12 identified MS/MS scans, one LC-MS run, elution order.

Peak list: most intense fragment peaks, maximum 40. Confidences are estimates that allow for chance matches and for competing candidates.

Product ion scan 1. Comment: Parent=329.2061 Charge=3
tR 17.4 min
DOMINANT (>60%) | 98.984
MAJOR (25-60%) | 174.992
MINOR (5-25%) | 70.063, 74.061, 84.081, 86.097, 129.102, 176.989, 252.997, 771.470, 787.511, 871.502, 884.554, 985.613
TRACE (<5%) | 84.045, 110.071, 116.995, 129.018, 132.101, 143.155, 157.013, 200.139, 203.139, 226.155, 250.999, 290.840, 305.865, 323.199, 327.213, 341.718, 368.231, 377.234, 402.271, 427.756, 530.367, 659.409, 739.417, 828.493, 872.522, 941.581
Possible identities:
  TPKEKAKAL (99%)
Protein's organism: Homo sapiens
Order taken from the database: A6-K7
Peak labels: immonium P = 70.063, a1 = 74.061, immonium E-H2O = 84.045, immonium K-NH3 = 84.081, immonium L/I = 86.097, y1 = 132.101, y2 = 203.139, precursor-H2O+++ = 323.199, y4 = 402.271, b8++ = 427.756, y5 = 530.367, y6 = 659.409, y7 = 787.511, y8 = 884.554

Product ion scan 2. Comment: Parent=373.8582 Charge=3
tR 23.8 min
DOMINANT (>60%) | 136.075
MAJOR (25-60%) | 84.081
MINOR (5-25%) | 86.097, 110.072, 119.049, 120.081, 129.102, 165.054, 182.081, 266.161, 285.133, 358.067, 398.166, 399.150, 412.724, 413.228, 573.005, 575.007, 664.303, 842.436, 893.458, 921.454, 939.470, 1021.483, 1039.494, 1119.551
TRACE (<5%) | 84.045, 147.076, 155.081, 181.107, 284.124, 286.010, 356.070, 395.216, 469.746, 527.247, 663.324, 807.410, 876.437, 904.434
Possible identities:
  KFHKPGENY (90%)
Protein's organism: Homo sapiens
Order taken from the database: K1-H3, K4-E7
Peak labels: immonium E-H2O = 84.045, immonium K-NH3 = 84.081, immonium H = 110.072, immonium F = 120.081, immonium Y = 136.075, int PG = 155.081, y1 = 182.081, int HK = 266.161, int PGE = 284.124, int FH = 285.133, b3-H2O = 395.216, int PGEN = 398.166, b7++ = 412.724, b3 = 413.228, b8++ = 469.746, b7-NH3 = 807.410, b8-NH3 = 921.454, precursor = 1119.551

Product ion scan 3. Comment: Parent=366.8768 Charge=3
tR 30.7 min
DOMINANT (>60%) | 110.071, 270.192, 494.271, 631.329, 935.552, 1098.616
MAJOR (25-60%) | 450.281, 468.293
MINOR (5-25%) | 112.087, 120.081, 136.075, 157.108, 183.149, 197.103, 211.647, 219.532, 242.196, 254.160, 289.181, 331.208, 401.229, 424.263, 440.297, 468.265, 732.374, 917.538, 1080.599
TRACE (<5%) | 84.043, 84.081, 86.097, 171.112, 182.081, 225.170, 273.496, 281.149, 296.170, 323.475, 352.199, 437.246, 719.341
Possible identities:
  RLPTHGRVY (99%)
Protein's organism: Homo sapiens
Order taken from the database: R1-L2
Peak labels: immonium L/I = 86.097, immonium H = 110.071, immonium R-NH3 = 112.087, immonium Y = 136.075, y1 = 182.081, a2 = 242.196, b2 = 270.192, y2 = 281.149, b7-NH3++ = 401.229, y3 = 437.246, a4 = 440.297, b4-H2O = 450.281, b4 = 468.293, y4 = 494.271, y5 = 631.329, y6 = 732.374, b8 = 917.538, precursor = 1098.616

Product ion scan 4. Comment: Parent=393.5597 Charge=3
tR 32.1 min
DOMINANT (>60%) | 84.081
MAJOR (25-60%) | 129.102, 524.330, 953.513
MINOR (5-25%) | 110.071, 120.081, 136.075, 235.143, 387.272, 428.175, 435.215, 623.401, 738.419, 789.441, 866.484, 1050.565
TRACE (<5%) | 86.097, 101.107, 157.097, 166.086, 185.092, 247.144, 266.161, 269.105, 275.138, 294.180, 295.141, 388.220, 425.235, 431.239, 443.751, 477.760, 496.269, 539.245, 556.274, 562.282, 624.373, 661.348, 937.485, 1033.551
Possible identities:
  KPSQDVHRVL (99%)
Protein's organism: Homo sapiens
Order taken from the database: R8-L10
Peak labels: immonium K-NH3 = 84.081, immonium L/I = 86.097, a1 = 101.107, immonium H = 110.071, b3++ = 157.097, y3 = 387.272, y7-NH3++ = 425.235, int PSQD = 428.175, y4 = 524.330, b5-NH3 = 539.245, b5 = 556.274, y5 = 623.401, y6 = 738.419, y7 = 866.484, y8 = 953.513, y9-NH3 = 1033.551, y9 = 1050.565

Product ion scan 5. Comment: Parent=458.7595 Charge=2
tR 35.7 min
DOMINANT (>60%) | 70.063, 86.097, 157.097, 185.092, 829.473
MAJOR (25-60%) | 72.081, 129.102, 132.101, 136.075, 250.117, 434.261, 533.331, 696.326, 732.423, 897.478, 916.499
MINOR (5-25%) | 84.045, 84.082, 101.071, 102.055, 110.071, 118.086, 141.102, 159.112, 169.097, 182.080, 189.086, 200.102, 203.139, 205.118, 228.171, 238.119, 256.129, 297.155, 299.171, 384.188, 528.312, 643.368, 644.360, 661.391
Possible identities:
  SPAQVKTSV (99%)
Protein's organism: Homo sapiens
Order taken from the database: K6-T7
Peak labels: immonium P = 70.063, immonium V = 72.081, immonium Q-NH3 = 84.045, immonium K-NH3 = 84.082, immonium Q = 101.071, y1 = 118.086, int PA-CO = 141.102, a2 = 157.097, int PA = 169.097, b2 = 185.092, int TS = 189.086, int AQ = 200.102, y2 = 205.118, int VK = 228.171, b3-H2O = 238.119, b3 = 256.129, int PAQ = 297.155, int AQV = 299.171, b4 = 384.188, y4 = 434.261, y5 = 533.331, y6-H2O = 643.368, y6-NH3 = 644.360, y6 = 661.391, y7 = 732.423, y8 = 829.473

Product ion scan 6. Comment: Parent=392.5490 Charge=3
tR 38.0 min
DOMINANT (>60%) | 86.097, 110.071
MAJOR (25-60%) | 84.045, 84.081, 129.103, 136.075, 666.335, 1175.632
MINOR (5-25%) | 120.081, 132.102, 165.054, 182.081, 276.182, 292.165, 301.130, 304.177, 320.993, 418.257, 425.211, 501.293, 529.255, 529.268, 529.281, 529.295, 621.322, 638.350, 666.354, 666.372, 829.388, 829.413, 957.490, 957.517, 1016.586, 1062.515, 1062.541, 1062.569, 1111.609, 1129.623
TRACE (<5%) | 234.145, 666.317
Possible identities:
  RFPQHYKSL (99%)
Protein's organism: Homo sapiens
Order taken from the database: R1-F2, P3-Q4
Peak labels: immonium Q-NH3 = 84.045, immonium K-NH3 = 84.081, immonium L/I = 86.097, immonium H = 110.071, immonium F = 120.081, y1 = 132.102, immonium Y = 136.075, a2 = 276.182, int YK = 292.165, int HY = 301.130, b2 = 304.177, a4 = 501.293, b4 = 529.281, a5 = 638.350, b5 = 666.354, b6 = 829.413, b7 = 957.517, precursor = 1175.632

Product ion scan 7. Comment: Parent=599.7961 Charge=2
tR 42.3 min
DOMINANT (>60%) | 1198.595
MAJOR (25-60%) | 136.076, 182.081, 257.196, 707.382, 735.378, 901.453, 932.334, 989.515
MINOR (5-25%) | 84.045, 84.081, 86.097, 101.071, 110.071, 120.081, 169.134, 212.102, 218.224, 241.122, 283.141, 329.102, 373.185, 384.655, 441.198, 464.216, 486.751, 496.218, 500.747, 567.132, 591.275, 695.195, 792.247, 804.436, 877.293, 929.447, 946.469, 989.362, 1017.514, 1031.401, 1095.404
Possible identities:
  RTDKSFPNAY (90%)
Protein's organism: Homo sapiens
Order taken from the database: R1-D3, K4-F6, P7-N8
Peak labels: immonium K-NH3 = 84.081, immonium F = 120.081, immonium Y = 136.076, y1 = 182.081, int PNA = 283.141, b3 = 373.185, y4 = 464.216, b9-NH3++ = 500.747, precursor-NH3++ = 591.275, a6 = 707.382, b6 = 735.378, b8-NH3 = 929.447, b8 = 946.469, a9 = 989.515, b9 = 1017.514, precursor = 1198.595

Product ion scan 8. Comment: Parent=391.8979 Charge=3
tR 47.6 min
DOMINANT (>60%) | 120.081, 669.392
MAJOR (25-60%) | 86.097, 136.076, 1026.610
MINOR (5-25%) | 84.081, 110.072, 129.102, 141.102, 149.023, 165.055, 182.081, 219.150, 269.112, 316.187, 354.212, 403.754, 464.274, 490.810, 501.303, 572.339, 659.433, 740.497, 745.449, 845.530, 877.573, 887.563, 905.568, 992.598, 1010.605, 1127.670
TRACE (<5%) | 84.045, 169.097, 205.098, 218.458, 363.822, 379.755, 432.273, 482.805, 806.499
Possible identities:
  FVRKFKVSY (99%)
Protein's organism: Homo sapiens
Order taken from the database: R3-K6
Peak labels: immonium K-NH3 = 84.081, immonium F = 120.081, immonium Y = 136.076, y1 = 182.081, a2 = 219.150, y2 = 269.112, b6++ = 403.754, int RKF = 432.273, y7++ = 464.274, b6 = 806.499, a7 = 877.573, b7-H2O = 887.563, b7 = 905.568, b8 = 992.598, y8 = 1026.610

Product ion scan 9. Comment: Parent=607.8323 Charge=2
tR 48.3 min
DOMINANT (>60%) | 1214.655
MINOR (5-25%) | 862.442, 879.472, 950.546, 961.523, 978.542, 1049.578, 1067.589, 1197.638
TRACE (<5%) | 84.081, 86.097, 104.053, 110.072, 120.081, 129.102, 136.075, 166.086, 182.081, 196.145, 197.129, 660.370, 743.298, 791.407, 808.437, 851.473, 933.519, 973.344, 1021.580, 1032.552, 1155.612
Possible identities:
  RLRNHMAVAF (90%)
Protein's organism: Homo sapiens
Order taken from the database: R1-M6
Peak labels: immonium L/I = 86.097, immonium M = 104.053, immonium H = 110.072, immonium F = 120.081, y1 = 166.086, b5-NH3 = 660.370, b6-NH3 = 791.407, b6 = 808.437, a7 = 851.473, b7-NH3 = 862.442, b7 = 879.472, a8 = 950.546, b8-NH3 = 961.523, b8 = 978.542, a9 = 1021.580, b9-NH3 = 1032.552, b9 = 1049.578, precursor = 1214.655

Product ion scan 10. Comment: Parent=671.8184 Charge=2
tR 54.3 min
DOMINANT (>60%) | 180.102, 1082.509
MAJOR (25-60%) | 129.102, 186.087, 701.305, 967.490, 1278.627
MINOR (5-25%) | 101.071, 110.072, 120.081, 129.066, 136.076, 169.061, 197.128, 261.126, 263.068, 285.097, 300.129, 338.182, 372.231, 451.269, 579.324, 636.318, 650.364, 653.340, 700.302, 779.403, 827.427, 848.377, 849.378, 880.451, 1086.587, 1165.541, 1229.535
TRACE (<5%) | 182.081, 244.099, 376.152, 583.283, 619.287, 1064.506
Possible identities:
  IM(ox)DSTEAQLRY (99%)
Protein's organism: Homo sapiens
Order taken from the database: none
Peak labels: immonium Q = 101.071, immonium Y = 136.076, y1 = 182.081, b2-CH4SO = 197.128, b2 = 261.126, y2 = 338.182, b3 = 376.152, y3 = 451.269, y4 = 579.324, y5 = 650.364, y6 = 779.403, y7 = 880.451, y8 = 967.490, y9-H2O = 1064.506, y9 = 1082.509, y10-CH4SO = 1165.541, y10 = 1229.535

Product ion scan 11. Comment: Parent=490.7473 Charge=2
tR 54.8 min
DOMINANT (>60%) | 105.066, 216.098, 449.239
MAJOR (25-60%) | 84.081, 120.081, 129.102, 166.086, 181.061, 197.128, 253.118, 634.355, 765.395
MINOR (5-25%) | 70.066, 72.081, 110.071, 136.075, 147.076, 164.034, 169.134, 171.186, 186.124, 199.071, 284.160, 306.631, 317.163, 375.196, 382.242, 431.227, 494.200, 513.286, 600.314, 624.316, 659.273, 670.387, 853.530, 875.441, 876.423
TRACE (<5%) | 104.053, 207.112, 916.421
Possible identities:
  SQMGKPVSF (99%)
Protein's organism: Homo sapiens
Order taken from the database: S1-Q2, G4-K5, P6-V7
Peak labels: immonium P = 70.066, immonium V = 72.081, immonium K-NH3 = 84.081, immonium M = 104.053, immonium F = 120.081, y1 = 166.086, int PV-CO = 169.134, int GK = 186.124, int PV = 197.128, b2-NH3 = 199.071, b2 = 216.098, y2 = 253.118, int PVS = 284.160, int MGK = 317.163, int GKPV = 382.242, y4-H2O = 431.227, y4 = 449.239, y6 = 634.355, y7 = 765.395, y8-H2O = 875.441, y8-NH3 = 876.423

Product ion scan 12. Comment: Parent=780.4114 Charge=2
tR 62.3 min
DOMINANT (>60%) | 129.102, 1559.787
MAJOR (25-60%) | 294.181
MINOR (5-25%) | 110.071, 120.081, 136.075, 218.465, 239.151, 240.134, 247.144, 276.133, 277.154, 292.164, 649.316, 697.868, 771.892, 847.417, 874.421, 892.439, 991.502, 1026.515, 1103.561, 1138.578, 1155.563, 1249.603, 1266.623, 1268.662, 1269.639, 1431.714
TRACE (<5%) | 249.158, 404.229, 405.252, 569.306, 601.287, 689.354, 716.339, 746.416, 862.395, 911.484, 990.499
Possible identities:
  KYIEDKDVFQKF (99%)
Protein's organism: Homo sapiens
Order taken from the database: K6-D7
Peak labels: immonium F = 120.081, immonium Y = 136.075, int VF = 247.144, int FQ = 276.133, y2-NH3 = 277.154, b2 = 292.164, y2 = 294.181, y3-H2O = 404.229, b3 = 405.252, y4 = 569.306, b5 = 649.316, b11-NH3++ = 689.354, b11++ = 697.868, precursor-NH3++ = 771.892, b7-H2O = 874.421, b7 = 892.439, y7 = 911.484, b8 = 991.502, y8 = 1026.515, b9 = 1138.578, y9 = 1155.563, b10-NH3 = 1249.603, b10 = 1266.623, y10 = 1268.662, y11 = 1431.714

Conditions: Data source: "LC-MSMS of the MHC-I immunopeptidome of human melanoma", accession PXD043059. The biological material was derived from Homo sapiens. Sample details: extract: MHC class I immunoprecipitated peptides. Measurement was carried out with no protease digestion. Spectra from orbitrap.